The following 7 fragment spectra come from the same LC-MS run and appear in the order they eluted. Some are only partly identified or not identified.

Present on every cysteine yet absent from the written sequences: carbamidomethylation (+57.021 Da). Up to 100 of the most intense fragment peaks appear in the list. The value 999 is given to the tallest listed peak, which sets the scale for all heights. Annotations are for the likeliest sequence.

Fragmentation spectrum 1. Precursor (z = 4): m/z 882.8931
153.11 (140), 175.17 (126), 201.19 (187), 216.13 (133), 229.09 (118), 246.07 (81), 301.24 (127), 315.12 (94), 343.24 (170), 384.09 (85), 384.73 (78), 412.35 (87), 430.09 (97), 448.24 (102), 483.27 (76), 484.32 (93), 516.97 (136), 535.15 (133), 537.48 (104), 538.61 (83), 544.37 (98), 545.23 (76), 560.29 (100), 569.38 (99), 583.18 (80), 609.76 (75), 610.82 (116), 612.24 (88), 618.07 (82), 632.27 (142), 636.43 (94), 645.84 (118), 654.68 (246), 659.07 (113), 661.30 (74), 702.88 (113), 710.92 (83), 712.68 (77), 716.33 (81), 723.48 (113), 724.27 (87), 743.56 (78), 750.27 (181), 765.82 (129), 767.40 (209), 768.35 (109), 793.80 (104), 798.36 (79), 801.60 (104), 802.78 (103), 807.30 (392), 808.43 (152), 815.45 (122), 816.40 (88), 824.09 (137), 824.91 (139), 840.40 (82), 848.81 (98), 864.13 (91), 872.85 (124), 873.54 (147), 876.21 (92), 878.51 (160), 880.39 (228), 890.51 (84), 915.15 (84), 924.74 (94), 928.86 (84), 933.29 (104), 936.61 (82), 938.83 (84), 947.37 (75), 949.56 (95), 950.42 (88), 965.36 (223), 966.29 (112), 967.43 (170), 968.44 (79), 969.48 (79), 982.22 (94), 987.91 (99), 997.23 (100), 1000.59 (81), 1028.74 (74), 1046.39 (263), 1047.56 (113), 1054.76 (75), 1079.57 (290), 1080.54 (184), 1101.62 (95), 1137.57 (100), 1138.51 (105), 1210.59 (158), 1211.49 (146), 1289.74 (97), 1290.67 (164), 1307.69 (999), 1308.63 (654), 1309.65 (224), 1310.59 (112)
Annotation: 175.17 is y1; 448.24 is y4; 636.43 is y6; 750.27 is y7; 807.30 is y8; 483.27 is y10 2+; 1079.57 is y11; 1210.59 is y12; 1307.69 is y13; 301.24 is b2; 430.09 is b3; 767.40 is b6; 880.39 is b7; 967.43 is b8; 484.32 is b8 2+; 824.91 is b14 2+; 661.30 is b17 3+; 1054.76 is b18 2+; 343.24 is y3-H2O; 612.24 is b5-H2O; 1137.57 is b10-H3PO4; 569.38 is b10-H3PO4 2+; 535.15 is y5 or b9 2+; 965.36 is y10 or b26 3+; 768.35 is b6 isotope; 808.43 is y8 isotope; 968.44 is b8 isotope; 1080.54 is y11 isotope; 1211.49 is y12 isotope; 1308.63 is y13 isotope
Proposed peptides: {"HYEEAHISTS[+79.9663]PNTTNMSQIPMNSAGNTSSSVR": "65%", "HYEEAHIST[+79.9663]SPNTTNMSQIPMNSAGNTSSSVR": "20%"}
The peaks do not settle the modification site.

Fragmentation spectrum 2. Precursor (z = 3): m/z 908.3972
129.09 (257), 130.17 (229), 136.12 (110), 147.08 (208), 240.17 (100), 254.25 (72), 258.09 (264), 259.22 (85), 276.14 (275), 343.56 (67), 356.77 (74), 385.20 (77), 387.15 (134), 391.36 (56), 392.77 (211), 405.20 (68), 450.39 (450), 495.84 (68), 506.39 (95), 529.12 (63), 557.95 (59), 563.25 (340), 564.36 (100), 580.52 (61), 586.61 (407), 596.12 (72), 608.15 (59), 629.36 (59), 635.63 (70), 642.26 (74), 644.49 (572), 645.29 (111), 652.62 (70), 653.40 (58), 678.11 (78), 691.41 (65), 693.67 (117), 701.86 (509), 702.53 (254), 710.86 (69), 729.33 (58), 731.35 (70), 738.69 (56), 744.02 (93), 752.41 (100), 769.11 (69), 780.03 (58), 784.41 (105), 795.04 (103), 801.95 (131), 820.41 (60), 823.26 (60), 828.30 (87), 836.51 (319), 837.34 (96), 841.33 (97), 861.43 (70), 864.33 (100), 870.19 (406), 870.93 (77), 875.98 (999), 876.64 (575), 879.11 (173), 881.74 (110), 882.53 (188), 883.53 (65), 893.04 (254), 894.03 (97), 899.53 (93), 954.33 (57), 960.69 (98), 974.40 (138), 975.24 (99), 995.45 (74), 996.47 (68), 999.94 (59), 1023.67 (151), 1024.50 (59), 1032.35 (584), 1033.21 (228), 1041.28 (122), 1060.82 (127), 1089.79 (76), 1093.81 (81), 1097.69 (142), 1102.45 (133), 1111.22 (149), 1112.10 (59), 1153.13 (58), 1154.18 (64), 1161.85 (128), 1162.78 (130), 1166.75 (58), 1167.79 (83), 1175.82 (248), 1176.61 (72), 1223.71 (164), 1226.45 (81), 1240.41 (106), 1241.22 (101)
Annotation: 147.08 is y1; 276.14 is y2; 405.20 is y3; 506.39 is y4; 563.25 is y5; 841.33 is y7; 954.33 is y8; 784.41 is b6; 392.77 is b6 2+; 899.53 is b7; 450.39 is b7 2+; 586.61 is b9 2+; 644.49 is b10 2+; 701.86 is b11 2+; 752.41 is b12 2+; 801.95 is b13 2+; 1023.67 is b16 2+; 129.09 is y1-H2O; 258.09 is y2-H2O; 387.15 is y3-H2O; 823.26 is y7-H2O; 995.45 is b8-NH3; 836.51 is b14-H3PO4 2+; 876.64 is b14-H2O 2+; 893.04 is b15-H3PO4 2+; 974.40 is b16-H3PO4 2+; 1032.35 is b17-H3PO4 2+; 1111.22 is b19-H3PO4 2+; 1175.82 is b20-H3PO4 2+ or y19-NH3 2+; 1240.41 is y20 2+ or b21-H3PO4 2+; 875.98 is p-H3PO4 3+; 136.12 is imm. Y; 564.36 is y5 isotope
Proposed peptides: {"NELRRDDLCDDTVS[+79.9663]IYDGTEEK": "90%", "NELRRDDLCDDT[+79.9663]VSIYDGTEEK": "5%"}
The peaks do not settle the modification site.

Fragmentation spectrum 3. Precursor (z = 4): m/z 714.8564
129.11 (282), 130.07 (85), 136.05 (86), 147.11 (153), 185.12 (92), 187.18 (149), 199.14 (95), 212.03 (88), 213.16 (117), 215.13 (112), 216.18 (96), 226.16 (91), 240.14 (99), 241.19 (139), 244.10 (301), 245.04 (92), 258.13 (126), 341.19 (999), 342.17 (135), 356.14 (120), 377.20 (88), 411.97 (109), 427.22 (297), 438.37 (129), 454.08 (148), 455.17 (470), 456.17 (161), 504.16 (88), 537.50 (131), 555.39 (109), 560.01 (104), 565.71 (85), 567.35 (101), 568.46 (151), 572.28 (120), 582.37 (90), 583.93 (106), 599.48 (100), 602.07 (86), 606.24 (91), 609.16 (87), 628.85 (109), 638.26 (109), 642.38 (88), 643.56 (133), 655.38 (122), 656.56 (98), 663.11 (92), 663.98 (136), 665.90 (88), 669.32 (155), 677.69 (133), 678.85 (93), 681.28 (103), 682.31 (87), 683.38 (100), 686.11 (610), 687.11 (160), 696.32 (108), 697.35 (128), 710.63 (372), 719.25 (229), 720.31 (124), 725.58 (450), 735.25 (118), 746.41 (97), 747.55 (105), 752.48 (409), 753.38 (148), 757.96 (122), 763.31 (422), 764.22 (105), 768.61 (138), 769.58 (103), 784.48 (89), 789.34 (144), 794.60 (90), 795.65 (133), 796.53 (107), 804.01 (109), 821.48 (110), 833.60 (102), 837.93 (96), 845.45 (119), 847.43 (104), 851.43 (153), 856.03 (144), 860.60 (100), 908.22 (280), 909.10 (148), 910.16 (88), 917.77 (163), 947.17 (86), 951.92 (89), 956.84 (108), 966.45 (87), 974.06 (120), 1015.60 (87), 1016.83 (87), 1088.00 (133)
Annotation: 147.11 is y1; 244.10 is y2; 341.19 is y3; 455.17 is y4; 568.46 is y5; 655.38 is y6; 752.48 is y7; 258.13 is b2; 642.38 is b6; 725.58 is y21-H3PO4 3+; 763.31 is b14-H2O 2+ or y22-H3PO4 3+; 710.63 is p-H2O 4+; 456.17 is y4 isotope; 753.38 is y7 isotope
Proposed peptides: {"QEDVIGSSKDDNVRPSPIS[+79.9663]PSINPPK": "60%", "QEDVIGSSKDDNVRPS[+79.9663]PISPSINPPK": "35%", "QEDVIGSS[+79.9663]KDDNVRPSPISPSINPPK": "5%"}
The peaks do not settle the modification site.

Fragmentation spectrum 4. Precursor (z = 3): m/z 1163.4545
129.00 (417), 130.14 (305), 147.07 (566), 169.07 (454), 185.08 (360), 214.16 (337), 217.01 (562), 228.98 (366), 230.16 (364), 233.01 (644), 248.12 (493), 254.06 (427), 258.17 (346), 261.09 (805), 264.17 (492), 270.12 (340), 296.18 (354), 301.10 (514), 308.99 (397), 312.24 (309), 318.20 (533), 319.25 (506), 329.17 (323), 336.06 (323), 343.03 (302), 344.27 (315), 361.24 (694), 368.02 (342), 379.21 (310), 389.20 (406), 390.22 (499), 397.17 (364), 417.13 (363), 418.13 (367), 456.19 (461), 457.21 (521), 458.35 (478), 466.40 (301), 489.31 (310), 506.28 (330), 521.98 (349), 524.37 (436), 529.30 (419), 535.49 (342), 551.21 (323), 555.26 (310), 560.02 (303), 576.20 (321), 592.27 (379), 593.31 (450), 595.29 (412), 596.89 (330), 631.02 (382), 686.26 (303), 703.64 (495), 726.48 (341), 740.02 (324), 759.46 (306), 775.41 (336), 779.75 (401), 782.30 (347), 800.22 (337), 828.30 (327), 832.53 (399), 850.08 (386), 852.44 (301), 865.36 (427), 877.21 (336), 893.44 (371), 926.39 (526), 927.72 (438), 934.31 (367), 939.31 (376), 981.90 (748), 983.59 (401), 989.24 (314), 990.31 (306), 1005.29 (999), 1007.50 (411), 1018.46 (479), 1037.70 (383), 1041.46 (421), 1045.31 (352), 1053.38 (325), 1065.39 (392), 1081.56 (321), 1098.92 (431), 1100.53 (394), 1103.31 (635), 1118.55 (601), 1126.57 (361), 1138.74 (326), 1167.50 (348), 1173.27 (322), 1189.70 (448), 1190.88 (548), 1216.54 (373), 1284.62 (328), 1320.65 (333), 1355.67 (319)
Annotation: 147.07 is y1; 248.12 is y2; 361.24 is y3; 524.37 is y4; 595.29 is y5; 926.39 is y8; 1041.46 is y9; 1284.62 is y11; 1355.67 is y12; 214.16 is b2; 301.10 is b3; 1103.31 is b10; 457.21 is b5-H3PO4; 1018.46 is b19-H3PO4 2+; 129.00 is a1 or y1-H2O
Proposed peptides: {"RGSSS[+79.9663]FGNDDINNNDDDDDANEDDESAYLTK": "35%", "RGSS[+79.9663]SFGNDDINNNDDDDDANEDDESAYLTK": "35%", "RGS[+79.9663]SSFGNDDINNNDDDDDANEDDESAYLTK": "30%"}
The peaks do not settle the modification site.

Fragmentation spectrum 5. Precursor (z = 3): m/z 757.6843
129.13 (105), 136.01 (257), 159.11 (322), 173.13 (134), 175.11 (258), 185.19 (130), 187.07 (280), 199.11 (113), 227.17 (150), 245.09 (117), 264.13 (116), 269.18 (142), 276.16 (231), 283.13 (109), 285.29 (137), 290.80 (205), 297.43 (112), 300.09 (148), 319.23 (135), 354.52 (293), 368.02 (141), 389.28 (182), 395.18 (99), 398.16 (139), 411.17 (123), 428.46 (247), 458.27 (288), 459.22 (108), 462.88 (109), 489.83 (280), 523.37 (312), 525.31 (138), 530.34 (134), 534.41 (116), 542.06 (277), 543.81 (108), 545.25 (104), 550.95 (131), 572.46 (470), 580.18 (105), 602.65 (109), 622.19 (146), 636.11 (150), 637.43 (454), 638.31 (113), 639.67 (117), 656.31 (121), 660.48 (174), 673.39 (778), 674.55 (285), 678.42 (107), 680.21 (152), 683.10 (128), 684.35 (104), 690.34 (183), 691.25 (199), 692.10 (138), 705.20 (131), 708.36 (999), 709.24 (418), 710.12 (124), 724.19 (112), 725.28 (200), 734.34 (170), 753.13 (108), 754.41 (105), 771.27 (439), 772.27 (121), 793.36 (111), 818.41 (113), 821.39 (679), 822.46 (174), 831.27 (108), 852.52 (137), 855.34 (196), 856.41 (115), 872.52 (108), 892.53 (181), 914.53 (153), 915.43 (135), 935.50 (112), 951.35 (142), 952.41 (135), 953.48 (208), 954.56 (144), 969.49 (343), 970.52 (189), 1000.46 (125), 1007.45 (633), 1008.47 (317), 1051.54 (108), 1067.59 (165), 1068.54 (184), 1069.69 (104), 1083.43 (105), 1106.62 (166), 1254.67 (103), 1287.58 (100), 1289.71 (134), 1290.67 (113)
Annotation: 175.11 is y1; 276.16 is y2; 389.28 is y3; 771.27 is y6; 1051.54 is y8; 1067.59 is y20 2+; 395.18 is b4; 523.37 is b5; 580.18 is b6; 290.80 is b6 2+; 637.43 is b7; 319.23 is b7 2+; 708.36 is b8; 821.39 is b9; 411.17 is b9 2+; 892.53 is b10; 1007.45 is b11; 1106.62 is b12; 458.27 is y4-H3PO4; 673.39 is y6-H3PO4; 953.48 is y8-H3PO4; 264.13 is b3-H2O; 690.34 is b8-H2O or y11 2+; 725.28 is p-H3PO4 3+; 459.22 is y4-H3PO4 isotope; 638.31 is b7 isotope; 674.55 is y6-H3PO4 isotope; 709.24 is b8 isotope; 772.27 is y6 isotope; 822.46 is b9 isotope; 954.56 is y8-H3PO4 isotope; 1008.47 is b11 isotope
Proposed peptides: {"HGSLQGGAIADVNS[+79.9663]ITNS[+79.9663]LTR": "95%"}

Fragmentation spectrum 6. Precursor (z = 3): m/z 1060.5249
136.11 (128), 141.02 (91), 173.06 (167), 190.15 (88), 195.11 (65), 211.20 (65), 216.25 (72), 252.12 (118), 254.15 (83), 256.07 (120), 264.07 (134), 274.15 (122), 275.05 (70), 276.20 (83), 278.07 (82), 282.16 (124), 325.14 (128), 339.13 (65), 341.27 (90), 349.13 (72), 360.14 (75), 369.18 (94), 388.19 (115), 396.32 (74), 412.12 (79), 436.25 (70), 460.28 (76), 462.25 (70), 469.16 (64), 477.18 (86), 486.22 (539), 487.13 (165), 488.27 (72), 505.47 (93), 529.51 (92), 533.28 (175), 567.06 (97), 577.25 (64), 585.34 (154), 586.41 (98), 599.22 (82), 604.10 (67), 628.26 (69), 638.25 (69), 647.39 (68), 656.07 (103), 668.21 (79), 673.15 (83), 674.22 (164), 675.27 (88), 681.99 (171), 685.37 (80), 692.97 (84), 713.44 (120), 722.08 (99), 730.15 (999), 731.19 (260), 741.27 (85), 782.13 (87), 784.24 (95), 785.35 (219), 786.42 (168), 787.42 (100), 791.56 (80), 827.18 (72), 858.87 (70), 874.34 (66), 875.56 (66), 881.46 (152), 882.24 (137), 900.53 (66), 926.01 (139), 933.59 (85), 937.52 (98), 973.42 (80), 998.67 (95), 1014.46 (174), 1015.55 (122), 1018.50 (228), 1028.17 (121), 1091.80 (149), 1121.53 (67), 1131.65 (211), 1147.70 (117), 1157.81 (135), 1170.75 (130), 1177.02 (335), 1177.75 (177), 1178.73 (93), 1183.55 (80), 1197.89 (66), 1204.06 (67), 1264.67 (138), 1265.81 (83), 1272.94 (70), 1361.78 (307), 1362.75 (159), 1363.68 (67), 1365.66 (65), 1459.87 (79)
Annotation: 276.20 is y2; 195.11 is y3 2+; 486.22 is y4; 585.34 is y5; 785.35 is y7; 900.53 is y8; 1014.46 is y9; 1177.75 is y10; 1264.67 is y11; 1361.78 is y12; 730.15 is y13 2+; 1121.53 is y20 2+; 173.06 is b2; 274.15 is b3; 674.22 is b7; 256.07 is b3-H2O; 369.18 is b4-H2O; 937.52 is b10-H3PO4; 1147.70 is b12-H3PO4; 1091.80 is b21-H3PO4 2+; 1131.65 is b21-H2O 2+; 1028.17 is p-H3PO4 3+; 136.11 is imm. Y; 487.13 is y4 isotope; 675.27 is b7 isotope; 1015.55 is y9 isotope; 1178.73 is y10 isotope; 1265.81 is y11 isotope; 1362.75 is y12 isotope
Proposed peptides: {"TATISAES[+79.9663]PPPLQYNAPPSYNDTVVPLTR": "80%", "TATIS[+79.9663]AESPPPLQYNAPPSYNDTVVPLTR": "10%", "TATISAESPPPLQY[+79.9663]NAPPSYNDTVVPLTR": "5%"}
The peaks do not settle the modification site.

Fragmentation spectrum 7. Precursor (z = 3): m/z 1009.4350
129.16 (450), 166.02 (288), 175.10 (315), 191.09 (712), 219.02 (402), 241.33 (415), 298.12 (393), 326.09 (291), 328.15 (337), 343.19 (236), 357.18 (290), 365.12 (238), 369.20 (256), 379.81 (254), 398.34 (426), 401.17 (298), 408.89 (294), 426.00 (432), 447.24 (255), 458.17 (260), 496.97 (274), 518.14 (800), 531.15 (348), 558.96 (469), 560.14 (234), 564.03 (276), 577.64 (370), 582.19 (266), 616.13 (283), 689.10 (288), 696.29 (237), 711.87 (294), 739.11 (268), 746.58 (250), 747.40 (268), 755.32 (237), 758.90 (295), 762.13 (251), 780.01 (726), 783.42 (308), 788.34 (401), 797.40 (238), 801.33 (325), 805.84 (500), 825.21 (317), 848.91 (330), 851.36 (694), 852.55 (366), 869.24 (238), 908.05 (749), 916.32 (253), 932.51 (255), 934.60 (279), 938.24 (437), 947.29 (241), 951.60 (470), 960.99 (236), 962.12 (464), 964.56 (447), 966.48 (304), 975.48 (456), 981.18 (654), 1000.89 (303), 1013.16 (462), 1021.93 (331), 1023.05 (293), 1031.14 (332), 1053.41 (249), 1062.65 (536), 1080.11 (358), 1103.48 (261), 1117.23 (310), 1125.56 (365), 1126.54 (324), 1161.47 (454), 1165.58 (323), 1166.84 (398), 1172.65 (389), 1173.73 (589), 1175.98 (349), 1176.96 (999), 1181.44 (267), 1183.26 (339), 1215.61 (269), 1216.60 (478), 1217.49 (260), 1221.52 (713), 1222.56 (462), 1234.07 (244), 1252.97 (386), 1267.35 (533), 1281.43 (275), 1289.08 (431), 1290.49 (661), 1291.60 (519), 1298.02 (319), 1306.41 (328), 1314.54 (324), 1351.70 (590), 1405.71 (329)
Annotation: 175.10 is y1; 447.24 is y4; 518.14 is y5; 1166.84 is y20 2+; 219.02 is b2; 582.19 is b5; 851.36 is b7; 1181.44 is b20 2+; 1215.61 is b11-H3PO4; 1281.43 is b22-H2O 2+; 191.09 is a2; 1290.49 is b22 2+ or y12-H3PO4; 852.55 is b7 isotope
Proposed peptides: {"AFESFLRPPST[+79.9663]PDLPS[+79.9663]DDDNFAANSR": "40%", "AFESFLRPPS[+79.9663]TPDLPS[+79.9663]DDDNFAANSR": "30%", "AFESFLRPPS[+79.9663]T[+79.9663]PDLPSDDDNFAANSR": "10%"}
The peaks do not settle the modification site.

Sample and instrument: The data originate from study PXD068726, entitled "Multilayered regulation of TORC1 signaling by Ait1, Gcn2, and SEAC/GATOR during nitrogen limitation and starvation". The origin of the sample is Saccharomyces cerevisiae. Protease used: trypsin. Instrument: Orbitrap Fusion Lumos. Fragments were measured at unit resolution, so match them within 0.5 m/z.